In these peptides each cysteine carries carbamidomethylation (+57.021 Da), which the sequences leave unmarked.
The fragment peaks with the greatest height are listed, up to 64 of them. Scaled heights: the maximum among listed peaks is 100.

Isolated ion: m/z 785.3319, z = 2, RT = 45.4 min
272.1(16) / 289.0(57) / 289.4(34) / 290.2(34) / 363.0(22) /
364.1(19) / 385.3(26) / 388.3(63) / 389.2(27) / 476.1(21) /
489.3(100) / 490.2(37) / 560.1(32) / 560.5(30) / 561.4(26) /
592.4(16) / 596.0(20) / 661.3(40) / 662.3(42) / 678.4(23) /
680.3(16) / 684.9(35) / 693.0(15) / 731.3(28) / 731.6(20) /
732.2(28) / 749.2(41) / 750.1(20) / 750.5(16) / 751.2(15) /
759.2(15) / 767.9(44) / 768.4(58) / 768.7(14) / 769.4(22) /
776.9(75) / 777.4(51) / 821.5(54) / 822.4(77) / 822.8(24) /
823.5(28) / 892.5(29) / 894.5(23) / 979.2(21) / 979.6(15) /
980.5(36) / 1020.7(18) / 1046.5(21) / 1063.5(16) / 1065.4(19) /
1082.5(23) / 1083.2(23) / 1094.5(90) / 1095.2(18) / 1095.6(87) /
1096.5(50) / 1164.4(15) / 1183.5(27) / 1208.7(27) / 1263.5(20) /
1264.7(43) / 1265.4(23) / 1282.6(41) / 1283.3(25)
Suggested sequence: SDCIDSACTATVGGR (99%)
Modified residues: only the fixed ones; Calculated mass: 1568.6559 Da; Explained intensity: 36%; Bond coverage: 10 of 14; Precursor neutral mass: 1568.649 Da; Residues the ladder does not order: S1-C3, G13-R15
Fragment assignments: 272.1: y3-NH3, 289.0: y3, 363.0: b3, 388.3: y4, 476.1: b4, 489.3: y5, 490.2: y5+i, 560.1: y6, 661.3: y7, 678.4: b6, 731.3: b7-H2O, 749.2: b7, 750.1: b7+i, 821.5: y8, 892.5: y9, 979.2: y10, 1063.5: b10-H2O, 1094.5: y11, 1164.4: b11-H2O, 1263.5: b12-H2O

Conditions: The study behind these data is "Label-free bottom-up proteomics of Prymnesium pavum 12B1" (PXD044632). Species: Prymnesium parvum. Recorded for this sample: strain: 12B1; material: lyophilized cell pellet; extract: tryptic peptides (urea/SDS lysate). Proteins were subjected to digestion with trypsin. Precursors were fragmented using CID; instrument: Orbitrap Fusion. The fragment scans are low resolution (about ±0.5 m/z).